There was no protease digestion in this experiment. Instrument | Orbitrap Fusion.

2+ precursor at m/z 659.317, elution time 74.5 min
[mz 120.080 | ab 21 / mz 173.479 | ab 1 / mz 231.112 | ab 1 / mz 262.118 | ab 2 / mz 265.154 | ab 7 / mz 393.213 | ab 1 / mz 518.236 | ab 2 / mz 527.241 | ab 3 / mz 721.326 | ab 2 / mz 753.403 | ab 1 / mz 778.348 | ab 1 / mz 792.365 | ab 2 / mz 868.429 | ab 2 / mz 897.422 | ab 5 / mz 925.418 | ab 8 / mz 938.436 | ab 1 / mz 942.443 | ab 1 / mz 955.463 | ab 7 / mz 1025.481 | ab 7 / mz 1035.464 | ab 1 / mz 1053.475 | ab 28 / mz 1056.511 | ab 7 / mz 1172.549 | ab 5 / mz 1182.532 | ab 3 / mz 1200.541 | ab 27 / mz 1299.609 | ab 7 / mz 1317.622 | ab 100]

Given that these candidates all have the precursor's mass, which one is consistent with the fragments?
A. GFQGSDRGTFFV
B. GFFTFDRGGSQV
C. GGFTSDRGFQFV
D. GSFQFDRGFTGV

C, sequence GGFTSDRGFQFV.

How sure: very strong, 99%
Assignments: 120.08 -> F immonium; 262.12 -> b(3); 265.15 -> y(2); 393.21 -> y(3); 518.24 -> b(10)-18^2; 527.24 -> b(10)^2; 721.33 -> b(7); 753.40 -> y(6); 778.35 -> b(8); 868.43 -> y(7); 897.42 -> a(9); 925.42 -> b(9); 938.44 -> y(8)-17; 955.46 -> y(8); 1025.48 -> a(10); 1035.46 -> b(10)-18; 1053.48 -> b(10); 1056.51 -> y(9); 1172.55 -> a(11); 1182.53 -> b(11)-18; 1200.54 -> b(11); 1317.62 -> precursor